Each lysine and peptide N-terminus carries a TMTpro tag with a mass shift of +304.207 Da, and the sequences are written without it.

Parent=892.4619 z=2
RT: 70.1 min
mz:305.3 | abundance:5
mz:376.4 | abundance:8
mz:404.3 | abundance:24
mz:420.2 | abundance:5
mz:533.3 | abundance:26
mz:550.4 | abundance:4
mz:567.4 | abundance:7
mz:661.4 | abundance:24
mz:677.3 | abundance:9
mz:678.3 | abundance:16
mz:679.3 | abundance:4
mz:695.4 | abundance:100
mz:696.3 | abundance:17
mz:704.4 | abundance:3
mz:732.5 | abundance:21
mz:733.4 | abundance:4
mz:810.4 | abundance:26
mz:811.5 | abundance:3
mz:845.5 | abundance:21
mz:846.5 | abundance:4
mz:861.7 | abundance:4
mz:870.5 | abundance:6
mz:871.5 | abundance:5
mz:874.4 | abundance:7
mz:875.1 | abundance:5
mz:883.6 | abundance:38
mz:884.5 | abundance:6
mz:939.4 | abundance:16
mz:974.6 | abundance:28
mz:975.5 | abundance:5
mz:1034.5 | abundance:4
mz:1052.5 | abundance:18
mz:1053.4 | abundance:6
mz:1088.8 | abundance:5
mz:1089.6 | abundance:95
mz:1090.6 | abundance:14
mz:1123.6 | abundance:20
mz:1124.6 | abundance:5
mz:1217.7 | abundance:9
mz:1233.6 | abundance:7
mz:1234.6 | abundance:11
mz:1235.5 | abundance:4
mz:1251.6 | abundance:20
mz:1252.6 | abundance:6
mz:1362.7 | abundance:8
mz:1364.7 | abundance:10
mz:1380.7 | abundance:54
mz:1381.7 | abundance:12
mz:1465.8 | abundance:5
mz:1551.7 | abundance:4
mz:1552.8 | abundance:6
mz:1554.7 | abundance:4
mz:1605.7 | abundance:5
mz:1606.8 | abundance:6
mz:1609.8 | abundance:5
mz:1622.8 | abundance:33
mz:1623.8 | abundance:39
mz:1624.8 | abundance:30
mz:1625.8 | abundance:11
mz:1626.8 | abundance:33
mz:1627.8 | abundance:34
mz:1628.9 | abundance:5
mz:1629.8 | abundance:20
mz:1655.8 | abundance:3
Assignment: VEQALEDQFTSGR
Match probability: 99%
Modified residues: only the fixed ones; Chemical formula: C70[13C]7H123N19[15N]2O27; Monoisotopic mass: 1782.9073 Da; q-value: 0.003; Organism: Drosophila melanogaster; Neutral mass: 1782.909 Da; Order not shown by the fragments: none
Fragment assignments: y6 = 695.4 | b7 = 1089.6 | y12 = 1380.7 | precursor-H2O++ = 883.6 | b6 = 974.6 | b2 = 533.3 | y7 = 810.4 | b1 = 404.3 | b3 = 661.4 | b5 = 845.5 | b4 = 732.5 | y10 = 1123.6 | y11 = 1251.6 | y9 = 1052.5 | y6 isotope = 696.3 | y8 = 939.4 | y6-NH3 = 678.3 | b7 isotope = 1090.6 | y12 isotope = 1381.7 | y11-NH3 = 1234.6 | b9 = 1364.7 | y6-H2O = 677.3 | b8 = 1217.7 | a1 = 376.4 | y12-H2O = 1362.7 | y5 = 567.4 | y11-H2O = 1233.6 | b11 = 1552.8 | y9 isotope = 1053.4 | y11 isotope = 1252.6 | b10 = 1465.8 | y4 = 420.2 | y10 isotope = 1124.6 | b12 = 1609.8 | b6 isotope = 975.5 | y5-NH3 = 550.4 | y6-NH3 isotope = 679.3 | b5 isotope = 846.5 | y11-NH3 isotope = 1235.5 | b4 isotope = 733.4 | y9-H2O = 1034.5 | a4 = 704.4 | y7 isotope = 811.5

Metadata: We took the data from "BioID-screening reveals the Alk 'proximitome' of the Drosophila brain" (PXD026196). Sample: Drosophila melanogaster. Streptavidin pull-down of biotinylated proteins from larval brains, on-bead LysC/trypsin digestion, TMTpro labelling, high-pH reversed-phase fractionation; nanoLC C18 on Orbitrap Fusion Lumos, data-dependent SPS-MS3 reporter quantitation. The proteins underwent trypsin digestion. The mass spectrometer used was Orbitrap Fusion Lumos, with CID as the fragmentation method. Fragment masses are of low resolution, good to about 0.5 m/z.